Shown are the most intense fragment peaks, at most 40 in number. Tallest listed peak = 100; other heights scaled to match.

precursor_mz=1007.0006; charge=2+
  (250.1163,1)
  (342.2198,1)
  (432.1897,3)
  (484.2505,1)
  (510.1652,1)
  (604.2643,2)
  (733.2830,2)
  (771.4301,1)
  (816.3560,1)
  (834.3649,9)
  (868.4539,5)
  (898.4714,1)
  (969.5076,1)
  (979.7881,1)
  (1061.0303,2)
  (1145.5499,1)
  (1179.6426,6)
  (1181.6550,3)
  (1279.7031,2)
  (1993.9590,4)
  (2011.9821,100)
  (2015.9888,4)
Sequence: MAQTTSDVPITPAGVYSFK
Reliability: 60%
Alternatives: none
Neutral mass: 2011.987 Da
Assigned peaks: 868.4539 y8 | 969.5076 y9 | 1179.6426 y11 | 432.1897 b4 | 834.3649 b8 | 1145.5499 b11 | 816.3560 b8-H2O

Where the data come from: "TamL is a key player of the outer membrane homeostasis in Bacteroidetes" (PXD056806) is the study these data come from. Species: Flavobacterium johnsoniae. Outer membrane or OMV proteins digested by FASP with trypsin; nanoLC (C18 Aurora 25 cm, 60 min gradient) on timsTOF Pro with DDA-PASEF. The sample: medium: CYE medium. The protease used was trypsin. Recorded on timsTOF Pro.